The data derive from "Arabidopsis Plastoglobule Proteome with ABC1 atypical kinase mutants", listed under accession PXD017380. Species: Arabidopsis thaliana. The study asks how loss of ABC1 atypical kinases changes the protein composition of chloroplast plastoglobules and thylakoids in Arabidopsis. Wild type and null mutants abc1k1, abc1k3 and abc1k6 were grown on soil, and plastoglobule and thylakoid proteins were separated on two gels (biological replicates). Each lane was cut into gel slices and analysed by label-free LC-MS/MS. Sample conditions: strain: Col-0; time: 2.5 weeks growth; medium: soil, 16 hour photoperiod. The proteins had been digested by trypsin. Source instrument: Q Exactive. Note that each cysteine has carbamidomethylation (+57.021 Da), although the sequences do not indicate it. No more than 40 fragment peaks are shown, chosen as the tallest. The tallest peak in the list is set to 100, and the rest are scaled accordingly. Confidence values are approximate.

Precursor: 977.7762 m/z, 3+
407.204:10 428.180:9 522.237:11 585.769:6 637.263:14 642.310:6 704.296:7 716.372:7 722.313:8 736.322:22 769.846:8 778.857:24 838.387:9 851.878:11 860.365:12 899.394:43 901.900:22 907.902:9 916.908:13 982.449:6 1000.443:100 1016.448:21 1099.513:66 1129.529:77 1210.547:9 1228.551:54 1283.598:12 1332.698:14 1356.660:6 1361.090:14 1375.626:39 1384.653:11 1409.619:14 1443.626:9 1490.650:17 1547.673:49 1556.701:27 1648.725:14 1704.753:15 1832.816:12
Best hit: LPDSFRPSS[+27.9949]NPGTGDFEVTYVDDTMR (weak) or LPDSFRPS[+27.9949]SNPGTGDFEVTYVDDTMR (very weak)
Precursor neutral mass: 2930.307 Da
Ions assigned for the leading candidate:
407.204 10 y3
428.180 9 int(PGTGD)
522.237 11 y4
585.769 6 unassigned
637.263 14 y5
642.310 6 b12 2+
704.296 7 unassigned
716.372 7 b6
722.313 8 unassigned
736.322 22 y6
769.846 8 b15-H2O 2+
778.857 24 b15 2+
838.387 9 unassigned
851.878 11 unassigned
860.365 12 unassigned
899.394 43 y7
901.900 22 y16 2+
907.902 9 b17-H2O 2+
916.908 13 b17 2+
982.449 6 unassigned
1000.443 100 y8
1016.448 21 y18 2+
1099.513 66 y9
1129.529 77 b10
1210.547 9 y10-H2O
1228.551 54 y10
1283.598 12 b12
1332.698 14 unassigned
1356.660 6 a13
1361.090 14 y24 2+
1375.626 39 y11
1384.653 11 b13
1409.619 14 y25 2+
1443.626 9 unassigned
1490.650 17 y12
1547.673 49 y13
1556.701 27 b15
1648.725 14 y14
1704.753 15 unassigned
1832.816 12 b17